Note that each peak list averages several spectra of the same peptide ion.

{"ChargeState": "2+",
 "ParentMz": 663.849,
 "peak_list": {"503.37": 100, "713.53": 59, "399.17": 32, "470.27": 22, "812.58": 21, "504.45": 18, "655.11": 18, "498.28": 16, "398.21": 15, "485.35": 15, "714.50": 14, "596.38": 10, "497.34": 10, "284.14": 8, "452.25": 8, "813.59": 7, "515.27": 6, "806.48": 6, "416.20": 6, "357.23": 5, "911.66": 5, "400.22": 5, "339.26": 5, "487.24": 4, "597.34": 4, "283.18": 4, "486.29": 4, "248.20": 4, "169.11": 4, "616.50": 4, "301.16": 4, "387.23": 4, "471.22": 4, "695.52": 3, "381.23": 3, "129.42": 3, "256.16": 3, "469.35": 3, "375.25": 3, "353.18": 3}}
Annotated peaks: 248.20: y2; 503.37: y5; 616.50: y6; 713.53: y7; 357.23: y7 2+; 812.58: y8; 911.66: y9; 301.16: b3; 416.20: b4; 515.27: b5; 485.35: y5-H2O; 695.52: y7-H2O; 169.11: b2-NH3; 283.18: b3-H2O; 284.14: b3-NH3; 398.21: b4-H2O; 399.17: b4-NH3; 497.34: b5-H2O; 498.28: b5-NH3; 596.38: b6-H2O; 806.48: b8-H2O; 487.24: a5; 655.11: precursor-H2O 2+; 400.22: b4-NH3 iso1; 504.45: y5 iso1; 714.50: y7 iso1; 813.59: y8 iso1
Peptide candidates: {"QGDDVVPIPGTTK": "99%"}
Modified residues: none
Chemical formula: C57H95N15O21
Calculated mass: 1325.6827 Da
Intensity explained: 85%
Backbone bonds with an ion: 7 of 12
Residues whose order the peaks leave open: Q1-D3, P9-T11, T12-K13

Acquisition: The sample originates from Zea mays. These are HCD spectra. Fragment masses are of low resolution, good to about 0.5 m/z.